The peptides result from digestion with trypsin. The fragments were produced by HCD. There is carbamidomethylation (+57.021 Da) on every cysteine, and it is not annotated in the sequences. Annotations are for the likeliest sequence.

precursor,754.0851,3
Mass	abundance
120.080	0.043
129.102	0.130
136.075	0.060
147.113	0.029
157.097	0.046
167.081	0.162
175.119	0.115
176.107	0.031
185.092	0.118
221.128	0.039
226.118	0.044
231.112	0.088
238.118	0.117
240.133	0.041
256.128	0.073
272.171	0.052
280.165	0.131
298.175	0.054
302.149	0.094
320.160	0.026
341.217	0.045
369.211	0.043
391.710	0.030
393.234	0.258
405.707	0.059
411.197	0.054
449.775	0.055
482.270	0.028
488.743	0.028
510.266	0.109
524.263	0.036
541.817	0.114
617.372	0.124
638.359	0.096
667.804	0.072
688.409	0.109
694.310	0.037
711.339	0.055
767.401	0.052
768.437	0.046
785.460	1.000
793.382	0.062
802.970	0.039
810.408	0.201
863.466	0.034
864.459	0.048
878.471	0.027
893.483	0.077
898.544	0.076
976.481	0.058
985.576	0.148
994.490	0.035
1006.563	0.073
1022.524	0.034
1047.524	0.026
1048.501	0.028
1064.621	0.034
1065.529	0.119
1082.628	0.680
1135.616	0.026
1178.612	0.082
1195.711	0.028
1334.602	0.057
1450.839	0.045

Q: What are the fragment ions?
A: internal PS-28 157.097, internal PS-18 167.081, y_1 175.119, internal PS 185.092, internal PQ 226.118, internal PSA-18 238.118, internal PSA 256.128, internal LPS-18 280.165, internal LPS 298.175, internal PSAL 369.211, y_8^2+ 393.234, b_7^2+ 405.707, internal PQAN 411.197, y_9^2+ 449.775, b_9-18^2+ 488.743, internal PQANV 510.266, b_10-18^2+ 524.263, y_11^2+ 541.817, y_6 617.372, y_7 688.409, b_6-17 694.310, b_6 711.339, y_8-17 768.437, y_8 785.460, b_7-17 793.382, b_7 810.408, y_9 898.544, b_9-18 976.481, y_10 985.576, b_9 994.490, b_10-18 1047.524, b_10-17 1048.501, y_11-18 1064.621, b_10 1065.529, y_11 1082.628, b_11 1178.612, y_12 1195.711, y_15 1450.839

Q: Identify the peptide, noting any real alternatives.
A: [+43.0058]-EKPQANVPSALPSLPAGSGLKR
How sure: near certain
Runners-up: -

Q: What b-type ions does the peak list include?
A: b6, b7, b9, b10 and b11.